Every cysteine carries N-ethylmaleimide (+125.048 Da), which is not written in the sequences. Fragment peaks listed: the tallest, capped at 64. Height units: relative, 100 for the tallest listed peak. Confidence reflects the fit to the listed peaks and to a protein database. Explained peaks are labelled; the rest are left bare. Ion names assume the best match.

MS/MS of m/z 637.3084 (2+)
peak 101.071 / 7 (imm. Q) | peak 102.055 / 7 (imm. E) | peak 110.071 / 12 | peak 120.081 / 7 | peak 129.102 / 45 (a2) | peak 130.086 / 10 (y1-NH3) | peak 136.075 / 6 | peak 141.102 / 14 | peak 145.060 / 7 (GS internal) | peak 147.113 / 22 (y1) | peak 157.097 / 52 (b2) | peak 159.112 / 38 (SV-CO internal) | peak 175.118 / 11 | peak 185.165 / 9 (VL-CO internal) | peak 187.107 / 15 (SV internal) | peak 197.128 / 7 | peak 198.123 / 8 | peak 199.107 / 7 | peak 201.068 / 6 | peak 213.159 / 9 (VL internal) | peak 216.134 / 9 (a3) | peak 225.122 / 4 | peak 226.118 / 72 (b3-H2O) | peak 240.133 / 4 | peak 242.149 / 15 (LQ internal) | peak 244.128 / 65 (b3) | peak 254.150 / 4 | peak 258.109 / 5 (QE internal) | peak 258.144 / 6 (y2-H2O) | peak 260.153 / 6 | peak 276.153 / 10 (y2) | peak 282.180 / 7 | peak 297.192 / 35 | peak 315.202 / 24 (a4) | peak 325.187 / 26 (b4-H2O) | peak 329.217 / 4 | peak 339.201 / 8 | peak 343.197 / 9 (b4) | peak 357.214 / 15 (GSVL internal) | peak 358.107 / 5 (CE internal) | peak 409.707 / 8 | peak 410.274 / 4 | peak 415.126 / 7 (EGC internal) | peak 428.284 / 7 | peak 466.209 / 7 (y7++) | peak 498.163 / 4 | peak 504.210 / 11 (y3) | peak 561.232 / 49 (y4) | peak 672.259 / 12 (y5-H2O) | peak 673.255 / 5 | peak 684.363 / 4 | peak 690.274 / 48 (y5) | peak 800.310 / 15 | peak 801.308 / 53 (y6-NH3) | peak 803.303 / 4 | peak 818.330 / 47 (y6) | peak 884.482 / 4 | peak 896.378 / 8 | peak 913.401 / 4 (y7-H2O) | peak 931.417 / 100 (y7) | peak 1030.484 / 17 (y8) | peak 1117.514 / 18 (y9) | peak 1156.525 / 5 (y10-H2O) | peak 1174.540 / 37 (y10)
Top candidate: VGSVLQEGCEK
P(correct): 99%
Lower-ranked matches: nothing close
Modified residues: only the fixed ones
Calculated monoisotopic mass: 1272.6020 Da
Protein: Succinate dehydrogenase [ubiquinone] flavoprotein subunit, mitochondrial (Sdha, Q920L2)
Species: Rattus norvegicus
Neutral mass: 1272.602 Da
Stretches of unproven order: none

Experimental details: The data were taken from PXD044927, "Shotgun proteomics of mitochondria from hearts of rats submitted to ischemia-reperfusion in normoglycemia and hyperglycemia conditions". This one is from Rattus norvegicus. Experimental condition: material: cardiac mitochondria; treatment: ex vivo ischemia-reperfusion; medium: hyperglycemic Krebs-Henseleit buffer. The peptides result from digestion with trypsin. Measurements were performed with Q Exactive HF as the instrument.